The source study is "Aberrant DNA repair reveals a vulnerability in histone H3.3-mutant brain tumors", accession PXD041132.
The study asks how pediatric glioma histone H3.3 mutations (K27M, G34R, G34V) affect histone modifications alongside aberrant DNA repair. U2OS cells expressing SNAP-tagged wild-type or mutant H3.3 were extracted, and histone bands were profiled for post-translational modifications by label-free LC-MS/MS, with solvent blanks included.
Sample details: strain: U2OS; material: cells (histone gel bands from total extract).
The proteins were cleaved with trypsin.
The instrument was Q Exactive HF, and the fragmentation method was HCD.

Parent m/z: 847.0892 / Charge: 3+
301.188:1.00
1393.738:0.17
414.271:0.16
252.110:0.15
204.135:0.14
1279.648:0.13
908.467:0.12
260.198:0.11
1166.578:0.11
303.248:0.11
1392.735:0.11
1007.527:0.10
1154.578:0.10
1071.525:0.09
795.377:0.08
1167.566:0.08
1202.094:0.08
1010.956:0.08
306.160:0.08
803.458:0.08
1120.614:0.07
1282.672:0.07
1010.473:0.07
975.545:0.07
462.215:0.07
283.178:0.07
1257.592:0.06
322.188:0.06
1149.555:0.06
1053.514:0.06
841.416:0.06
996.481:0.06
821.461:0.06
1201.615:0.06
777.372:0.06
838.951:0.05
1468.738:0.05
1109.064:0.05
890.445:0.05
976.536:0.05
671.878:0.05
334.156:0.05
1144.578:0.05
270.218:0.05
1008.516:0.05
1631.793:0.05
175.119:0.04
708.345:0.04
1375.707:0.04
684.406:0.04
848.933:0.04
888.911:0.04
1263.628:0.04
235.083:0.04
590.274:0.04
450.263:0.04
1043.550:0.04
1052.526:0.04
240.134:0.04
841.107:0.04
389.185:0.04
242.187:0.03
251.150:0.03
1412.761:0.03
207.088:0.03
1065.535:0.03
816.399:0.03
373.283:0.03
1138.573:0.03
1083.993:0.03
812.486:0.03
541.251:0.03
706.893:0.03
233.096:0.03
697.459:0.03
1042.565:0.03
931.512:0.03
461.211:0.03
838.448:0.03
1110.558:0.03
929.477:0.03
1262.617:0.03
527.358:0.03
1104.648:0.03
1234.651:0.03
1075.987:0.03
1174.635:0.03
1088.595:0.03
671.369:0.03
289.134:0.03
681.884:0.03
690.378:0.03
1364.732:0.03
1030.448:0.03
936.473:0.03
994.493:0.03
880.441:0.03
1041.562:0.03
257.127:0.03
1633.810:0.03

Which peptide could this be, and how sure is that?
- HNGTGGK[Propionyl]SIYGEKFEDENFILK (90%)

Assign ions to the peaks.
252.11 b2+; 908.47 b9+; 260.20 y2+; 1154.58 y9+; 1071.53 b10+; 795.38 b8+; 1282.67 y10+; 1257.59 b12+; 1053.51 b10-H2O+; 841.42 p-NH3+++; 777.37 b8-H2O+; 1468.74 y12+; 890.45 b9-H2O+; 1144.58 y20++; 1008.52 y16++; 1631.79 y13+; 708.35 b7+; 888.91 b16++; 235.08 b2-NH3+; 389.19 b8-H2O++; 242.19 y2-H2O+; 1065.54 y18++; 816.40 y13++; 373.28 y3+; 1083.99 b19++

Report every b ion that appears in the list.
b2, b7, b8, b9, b10, b12, b16 and b19.